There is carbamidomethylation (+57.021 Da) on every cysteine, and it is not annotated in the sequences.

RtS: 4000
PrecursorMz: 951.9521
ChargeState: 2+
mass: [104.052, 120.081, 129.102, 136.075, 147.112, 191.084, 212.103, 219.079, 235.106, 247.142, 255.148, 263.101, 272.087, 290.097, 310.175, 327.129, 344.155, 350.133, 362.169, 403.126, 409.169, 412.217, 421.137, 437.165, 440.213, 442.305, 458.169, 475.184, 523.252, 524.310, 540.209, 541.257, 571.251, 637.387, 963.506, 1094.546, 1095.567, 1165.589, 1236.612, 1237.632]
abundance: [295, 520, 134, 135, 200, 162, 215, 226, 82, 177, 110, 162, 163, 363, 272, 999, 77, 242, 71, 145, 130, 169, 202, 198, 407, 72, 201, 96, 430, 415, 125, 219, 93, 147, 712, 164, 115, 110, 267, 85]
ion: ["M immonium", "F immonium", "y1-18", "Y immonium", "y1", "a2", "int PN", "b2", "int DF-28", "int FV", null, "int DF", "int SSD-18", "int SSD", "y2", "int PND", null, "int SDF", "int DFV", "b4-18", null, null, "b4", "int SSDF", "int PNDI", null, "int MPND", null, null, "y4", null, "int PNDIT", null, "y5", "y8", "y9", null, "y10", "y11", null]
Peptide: MSSDFVAAMPNDITIYK (99%)
Elemental formula: C84H131N19O27S2
Theoretical neutral mass: 1901.8903 Da
Intensity explained: 84%
Backbone bonds with an ion: 10 of 16
Source protein: Asparagine synthetase domain-containing protein (HMPREF9195_00274, A0AA87TFI8)
Location: 154-170
Order not shown by the fragments: M1-S2, S3-D4, F5-V6, P10-D12, T14-I15

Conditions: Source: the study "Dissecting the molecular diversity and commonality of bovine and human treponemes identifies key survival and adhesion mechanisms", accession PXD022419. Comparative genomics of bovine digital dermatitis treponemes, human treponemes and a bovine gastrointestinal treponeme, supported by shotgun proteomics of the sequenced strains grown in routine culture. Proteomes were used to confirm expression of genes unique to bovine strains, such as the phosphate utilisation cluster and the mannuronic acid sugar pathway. Sample details: material: cell pellet. The enzyme used for digestion was trypsin. Acquired on Q Exactive.